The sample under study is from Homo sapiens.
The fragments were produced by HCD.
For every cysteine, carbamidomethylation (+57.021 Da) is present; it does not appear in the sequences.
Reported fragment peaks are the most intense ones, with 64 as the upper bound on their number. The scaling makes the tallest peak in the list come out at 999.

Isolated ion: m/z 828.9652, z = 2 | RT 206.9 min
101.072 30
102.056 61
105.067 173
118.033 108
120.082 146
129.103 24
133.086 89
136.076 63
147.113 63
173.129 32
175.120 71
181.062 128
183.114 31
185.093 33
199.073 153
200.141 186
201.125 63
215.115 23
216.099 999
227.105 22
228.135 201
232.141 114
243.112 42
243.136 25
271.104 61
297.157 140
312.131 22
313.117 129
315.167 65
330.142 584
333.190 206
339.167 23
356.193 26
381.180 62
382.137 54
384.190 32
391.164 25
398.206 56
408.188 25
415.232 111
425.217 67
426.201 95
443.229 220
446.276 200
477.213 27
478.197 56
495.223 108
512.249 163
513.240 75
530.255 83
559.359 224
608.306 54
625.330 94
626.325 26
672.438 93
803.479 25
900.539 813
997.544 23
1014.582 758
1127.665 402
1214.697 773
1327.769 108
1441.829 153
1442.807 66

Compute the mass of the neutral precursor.
(m/z − 1.00728) × 2 = 1655.916 Da.

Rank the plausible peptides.
SQNLSINPMLLLTGR, almost certain, 99%

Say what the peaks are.
b2	216.099
y8	900.539
y11	1214.697
y9	1014.582
b3	330.142
y10	1127.665
y5	559.359
b4	443.229
y3	333.190
NL internal	228.135
y4	446.276
NL-CO internal	200.141
b5-H2O	512.249
b2-NH3	199.073
y13	1441.829
NLS-H2O internal	297.157
b3-NH3	313.117
y2	232.141
a4	415.232
y12	1327.769
b4-NH3	426.201
b6-H2O	625.330
y6	672.438
b5	530.255
y1	175.120
b4-H2O	425.217
NLS internal	315.167
LS internal	201.125
LS-CO internal	173.129
LS-H2O internal	183.114
imm Q	101.072
QNL internal	356.193
y7	803.479
y2-NH3	215.115
y9-NH3	997.544
b3-H2O	312.131

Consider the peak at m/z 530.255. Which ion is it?
Peak m/z 530.255 -> b5: the first 5 residues (SQNLS), charge 1+.